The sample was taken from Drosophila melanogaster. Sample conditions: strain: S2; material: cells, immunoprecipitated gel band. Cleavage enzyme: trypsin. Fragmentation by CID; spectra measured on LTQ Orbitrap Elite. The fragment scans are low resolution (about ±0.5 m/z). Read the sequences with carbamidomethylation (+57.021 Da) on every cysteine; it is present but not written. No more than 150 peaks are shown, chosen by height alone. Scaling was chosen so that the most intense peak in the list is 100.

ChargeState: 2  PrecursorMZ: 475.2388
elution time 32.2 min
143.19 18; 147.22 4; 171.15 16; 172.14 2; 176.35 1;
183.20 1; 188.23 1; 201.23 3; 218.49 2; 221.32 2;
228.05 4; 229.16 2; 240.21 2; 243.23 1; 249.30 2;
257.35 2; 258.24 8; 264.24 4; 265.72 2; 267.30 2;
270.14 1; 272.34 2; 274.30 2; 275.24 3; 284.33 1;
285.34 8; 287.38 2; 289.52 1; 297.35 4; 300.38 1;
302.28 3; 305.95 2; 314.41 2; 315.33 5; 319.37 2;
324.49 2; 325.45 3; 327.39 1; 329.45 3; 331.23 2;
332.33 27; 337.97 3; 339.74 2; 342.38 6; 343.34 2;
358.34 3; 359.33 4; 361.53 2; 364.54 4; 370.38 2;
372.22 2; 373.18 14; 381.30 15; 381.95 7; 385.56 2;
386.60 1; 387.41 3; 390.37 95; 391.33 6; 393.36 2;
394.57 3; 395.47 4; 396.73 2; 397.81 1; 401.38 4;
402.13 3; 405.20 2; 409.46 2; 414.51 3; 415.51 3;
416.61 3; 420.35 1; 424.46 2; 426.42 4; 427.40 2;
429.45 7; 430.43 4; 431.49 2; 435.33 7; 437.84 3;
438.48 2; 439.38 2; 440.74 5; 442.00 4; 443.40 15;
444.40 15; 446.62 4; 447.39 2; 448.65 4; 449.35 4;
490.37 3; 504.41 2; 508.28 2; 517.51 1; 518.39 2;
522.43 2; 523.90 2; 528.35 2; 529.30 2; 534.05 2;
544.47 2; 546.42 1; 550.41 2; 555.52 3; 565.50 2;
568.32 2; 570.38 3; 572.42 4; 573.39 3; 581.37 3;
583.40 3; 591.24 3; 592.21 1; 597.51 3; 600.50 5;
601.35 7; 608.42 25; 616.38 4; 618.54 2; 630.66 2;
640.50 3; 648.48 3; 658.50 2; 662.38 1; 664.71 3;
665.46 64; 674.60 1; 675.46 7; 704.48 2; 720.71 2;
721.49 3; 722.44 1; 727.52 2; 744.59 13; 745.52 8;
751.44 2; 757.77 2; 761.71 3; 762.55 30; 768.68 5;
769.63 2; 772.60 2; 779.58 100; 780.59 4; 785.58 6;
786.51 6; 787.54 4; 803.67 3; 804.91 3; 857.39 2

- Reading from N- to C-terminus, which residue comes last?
  The residue is lysine (K).

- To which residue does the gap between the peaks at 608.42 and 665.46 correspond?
  The difference is 57.04, which corresponds to glycine (G), residue mass 57.02.

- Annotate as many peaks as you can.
  y1 (147.22), y2 (275.24), y3 (332.33), y5 (608.42), y6 (665.46), y7 (779.58), y7++ (390.37), b2 (171.15), b3 (285.34), b4 (342.38), b7 (675.46), y2-NH3 (258.24), y3-NH3 (315.33), y4-H2O (443.40), y6-NH3 (648.48), y7-H2O++ (381.30), b6-H2O (600.50), b6-NH3 (601.35), b8-H2O (785.58), a2 (143.19), y7 M+1 (780.59)

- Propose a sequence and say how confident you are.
  GLNGFEGQK
Posterior probability: 99%
Close rivals: none in contention

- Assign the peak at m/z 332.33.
  You are looking at y3 at m/z 332.33, which corresponds to the last 3 residues (GQK), charge 1+.